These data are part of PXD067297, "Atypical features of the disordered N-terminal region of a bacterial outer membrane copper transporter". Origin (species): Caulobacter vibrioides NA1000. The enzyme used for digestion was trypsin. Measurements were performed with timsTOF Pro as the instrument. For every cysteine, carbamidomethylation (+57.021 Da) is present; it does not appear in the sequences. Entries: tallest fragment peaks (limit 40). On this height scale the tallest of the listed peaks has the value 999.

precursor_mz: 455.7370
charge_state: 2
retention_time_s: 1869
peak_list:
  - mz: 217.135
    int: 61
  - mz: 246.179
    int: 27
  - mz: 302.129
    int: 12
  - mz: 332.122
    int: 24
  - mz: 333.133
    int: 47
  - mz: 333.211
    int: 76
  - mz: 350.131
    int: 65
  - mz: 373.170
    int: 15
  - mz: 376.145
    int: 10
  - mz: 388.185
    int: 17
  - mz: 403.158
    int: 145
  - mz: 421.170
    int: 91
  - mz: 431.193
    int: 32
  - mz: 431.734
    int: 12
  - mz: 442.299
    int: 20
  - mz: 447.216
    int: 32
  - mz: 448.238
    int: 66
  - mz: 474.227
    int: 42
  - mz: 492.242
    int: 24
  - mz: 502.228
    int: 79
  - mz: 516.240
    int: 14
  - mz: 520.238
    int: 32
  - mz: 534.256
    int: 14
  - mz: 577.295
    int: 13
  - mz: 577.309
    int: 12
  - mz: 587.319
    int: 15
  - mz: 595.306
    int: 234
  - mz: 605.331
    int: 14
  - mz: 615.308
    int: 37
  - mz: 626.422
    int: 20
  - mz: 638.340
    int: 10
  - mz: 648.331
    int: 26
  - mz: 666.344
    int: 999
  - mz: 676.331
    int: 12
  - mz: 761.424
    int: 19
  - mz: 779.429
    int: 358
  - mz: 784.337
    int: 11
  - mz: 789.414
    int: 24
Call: MLAFDSVK
Chance of being right: 0.99
Lower-ranked matches: n/a
Modifications: none; Theoretical neutral mass: 909.4630 Da; Precursor error: -3.9 ppm; Matched intensity: 75%; Cleavages seen: 6 of 7; Protein: Tyrosine--tRNA ligase (tyrS, B8GWL9); Neutral mass: 909.459 Da
Ions assigned:
666.344 y6
779.429 y7
595.306 y5
421.170 int(AFDS)
333.211 y3
448.238 y4
350.131 int(FDS)
217.135 a2
246.179 y2
648.331 y6-H2O
332.122 int(FDS-H2O)
761.424 y7-H2O
577.295 y5-H2O